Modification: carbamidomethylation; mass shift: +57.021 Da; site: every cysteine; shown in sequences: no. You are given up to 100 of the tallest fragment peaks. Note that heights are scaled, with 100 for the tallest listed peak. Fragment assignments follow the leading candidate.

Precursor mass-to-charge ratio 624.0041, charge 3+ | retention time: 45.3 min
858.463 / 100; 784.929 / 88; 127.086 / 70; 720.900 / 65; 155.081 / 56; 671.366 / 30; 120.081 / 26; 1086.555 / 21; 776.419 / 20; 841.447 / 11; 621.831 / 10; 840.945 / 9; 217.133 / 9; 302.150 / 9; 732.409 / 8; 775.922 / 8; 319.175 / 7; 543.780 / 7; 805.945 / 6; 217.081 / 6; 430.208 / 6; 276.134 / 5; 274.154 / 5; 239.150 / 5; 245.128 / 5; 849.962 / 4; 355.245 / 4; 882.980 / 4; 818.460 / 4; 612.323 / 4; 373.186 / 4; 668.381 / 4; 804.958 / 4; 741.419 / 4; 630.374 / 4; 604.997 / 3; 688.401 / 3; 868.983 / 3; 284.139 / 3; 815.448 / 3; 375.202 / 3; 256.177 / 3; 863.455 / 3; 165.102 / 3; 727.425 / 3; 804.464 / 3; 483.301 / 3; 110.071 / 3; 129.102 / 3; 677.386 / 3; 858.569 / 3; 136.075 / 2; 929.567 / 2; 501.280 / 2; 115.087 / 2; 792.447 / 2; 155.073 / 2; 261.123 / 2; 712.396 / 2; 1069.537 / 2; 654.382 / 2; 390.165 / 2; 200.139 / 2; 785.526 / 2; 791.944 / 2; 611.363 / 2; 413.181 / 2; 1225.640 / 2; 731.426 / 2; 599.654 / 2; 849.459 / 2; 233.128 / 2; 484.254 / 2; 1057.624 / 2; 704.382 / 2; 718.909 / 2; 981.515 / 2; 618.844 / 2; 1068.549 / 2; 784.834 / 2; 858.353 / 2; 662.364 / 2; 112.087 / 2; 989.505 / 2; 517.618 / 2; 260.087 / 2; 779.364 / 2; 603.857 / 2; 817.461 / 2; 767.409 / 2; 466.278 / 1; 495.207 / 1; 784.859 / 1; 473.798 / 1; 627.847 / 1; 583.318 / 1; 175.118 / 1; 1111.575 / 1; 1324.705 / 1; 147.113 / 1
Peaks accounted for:
495.207: y_4
779.364: y_6 +RQ
989.505: y_8 +PL
1086.555: y_9 +P
543.780: y_9^2
621.831: y_10^2 +R
671.366: y_11^2 +V
720.900: y_12^2 +V
784.929: y_13^2 +Q
858.463: y_14^2 +F
604.997: y_15^3 +P
155.081: b_2 +GP
302.150: b_3 +F
430.208: b_4 +Q
688.401: b_12^2
818.460: b_14^2 +PY
882.980: b_15^2 +E
217.081: y_2-H2O
1068.549: y_9-H2O
1069.537: y_9-NH3
1225.640: y_10-NH3
1324.705: y_11-NH3
662.364: y_11-H2O^2
775.922: y_13-H2O^2
776.419: y_13-NH3^2
849.459: y_14-H2O^2
284.139: b_3-H2O
413.181: b_4-NH3
127.086: a_2
274.154: a_3
217.133: int PF-CO
233.128: int PY-CO
245.128: int PF
256.177: int VR
261.123: int PY
276.134: int FQ
355.245: int VVR
373.186: int PFQ
375.202: int FQV
390.165: int PYE
483.301: int QVVR
727.425: int PFQVVR
112.087: immonium R-NH3
120.081: immonium F
136.075: immonium Y
Match: GPFQVVRPPLRQPYES, secure
Theoretical neutral mass: 1868.9897 Da
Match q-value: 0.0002

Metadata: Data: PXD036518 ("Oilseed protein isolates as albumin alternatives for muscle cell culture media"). Sample details: organism: Brassica napus; material: rapeseed protein isolate; extract: alkaline extraction, acid precipitation, soluble at pH 7.2, ultrafiltration 3 kDa. Enzymatic digestion was performed using trypsin. The fragmentation method was HCD, and the measurements were made on Orbitrap Exploris 480.